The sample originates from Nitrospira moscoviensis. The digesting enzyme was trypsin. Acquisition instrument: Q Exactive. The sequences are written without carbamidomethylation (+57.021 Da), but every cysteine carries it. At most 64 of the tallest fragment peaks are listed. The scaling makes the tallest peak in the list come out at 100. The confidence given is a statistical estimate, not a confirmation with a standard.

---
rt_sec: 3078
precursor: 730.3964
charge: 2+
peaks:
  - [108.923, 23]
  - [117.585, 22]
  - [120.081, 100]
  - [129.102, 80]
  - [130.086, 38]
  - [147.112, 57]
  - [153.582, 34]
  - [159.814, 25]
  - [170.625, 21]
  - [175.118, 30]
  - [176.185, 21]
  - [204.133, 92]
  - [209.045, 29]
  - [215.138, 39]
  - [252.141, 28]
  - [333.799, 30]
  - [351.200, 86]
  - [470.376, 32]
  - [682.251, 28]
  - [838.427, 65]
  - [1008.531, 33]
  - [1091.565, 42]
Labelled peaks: imm F at 120.081 | y(2) at 204.133 | y(3) at 351.200 | y(1)-H2O at 129.102 | b(8) at 838.427 | y(1) at 147.112 | b(11)-H2O at 1091.565 | a(2) at 215.138 | y(1)-NH3 at 130.086 | b(10) at 1008.531
Sequences that fit: {"IEGGRIPDVATFGK": "good, 85%", "anything else": "speculative, 15%"}
Mods: none
Monoisotopic mass: 1458.7831 Da
Mass error: -3.3 ppm
Cleavages seen: 5 of 13
Source protein: Helix-turn-helix domain protein (NITMOv2_2937, A0A0K2GFG3)
Position in protein: 39-52
Organism: Nitrospira moscoviensis
Neutral mass: 1458.778 Da
Residues the ladder does not order: I1-D8, V9-A10